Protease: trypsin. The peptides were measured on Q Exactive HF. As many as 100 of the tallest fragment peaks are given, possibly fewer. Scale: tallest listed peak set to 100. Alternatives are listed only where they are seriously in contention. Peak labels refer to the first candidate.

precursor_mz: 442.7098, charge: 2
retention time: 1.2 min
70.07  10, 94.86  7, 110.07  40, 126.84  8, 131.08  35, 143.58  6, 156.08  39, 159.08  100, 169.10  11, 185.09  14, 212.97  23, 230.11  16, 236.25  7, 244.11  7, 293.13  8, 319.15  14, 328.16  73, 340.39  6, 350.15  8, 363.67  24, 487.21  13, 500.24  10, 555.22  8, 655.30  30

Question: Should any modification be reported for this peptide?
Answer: The answer is no.

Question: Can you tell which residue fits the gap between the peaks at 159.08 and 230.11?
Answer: The gap amounts to 71.03; the matching residue is alanine (A) at residue mass 71.04.

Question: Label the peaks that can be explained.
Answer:
70.07 → Imm-P
110.07 → Imm-H
131.08 → a2
156.08 → y1
159.08 → b2
169.10 → internal AP
230.11 → b3
244.11 → y4 2+
293.13 → y2
328.16 → y6 2+
350.15 → y3
363.67 → y7 2+
487.21 → y4
500.24 → internal PAHGH
655.30 → y6

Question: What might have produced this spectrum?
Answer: SAAPAHGHH, probability 99%

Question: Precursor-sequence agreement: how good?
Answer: The computed m/z is 442.7097; the error is therefore +0.2 ppm.

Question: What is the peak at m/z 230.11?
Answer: The ion at m/z 230.11 is b3, corresponding to the first 3 residues (SAA), charge 1+.

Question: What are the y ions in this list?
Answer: y1, y2, y3, y4, y6 and y7.